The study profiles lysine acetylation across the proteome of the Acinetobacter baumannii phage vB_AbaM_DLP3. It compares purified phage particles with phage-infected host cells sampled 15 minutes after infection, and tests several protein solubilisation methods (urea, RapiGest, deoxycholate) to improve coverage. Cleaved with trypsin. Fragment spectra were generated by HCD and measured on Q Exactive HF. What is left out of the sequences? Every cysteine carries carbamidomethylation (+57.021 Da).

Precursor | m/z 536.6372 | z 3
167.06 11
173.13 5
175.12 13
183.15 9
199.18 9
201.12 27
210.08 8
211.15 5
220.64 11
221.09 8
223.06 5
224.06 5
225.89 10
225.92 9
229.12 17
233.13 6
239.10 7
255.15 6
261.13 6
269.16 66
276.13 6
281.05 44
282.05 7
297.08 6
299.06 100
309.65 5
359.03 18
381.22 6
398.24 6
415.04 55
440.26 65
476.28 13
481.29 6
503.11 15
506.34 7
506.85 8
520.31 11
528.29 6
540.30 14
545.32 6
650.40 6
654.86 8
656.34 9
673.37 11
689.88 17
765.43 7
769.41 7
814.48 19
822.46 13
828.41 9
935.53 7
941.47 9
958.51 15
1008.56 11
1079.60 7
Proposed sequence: LLGNFQLGDIPPAPR [99%]
Mods: none | Chemical formula: C74H118N20O20 | Share of listed intensity explained: 33% | Bond coverage: 8 of 14 | Measured neutral mass: 1606.890 Da | Residues whose order the peaks leave open: L1-N4, F5-Q6, P12-P14
Peak assignments: 175.12 -> y1, 199.18 -> a2, 220.64 -> y4++, 255.15 -> y2-NH3, 269.16 -> y5++, 381.22 -> b4-NH3, 398.24 -> b4, 440.26 -> y4, 528.29 -> b5-NH3, 650.40 -> y6, 656.34 -> b6-NH3, 673.37 -> b6, 765.43 -> y7, 822.46 -> y8, 935.53 -> y9, 941.47 -> b9-NH3, 958.51 -> b9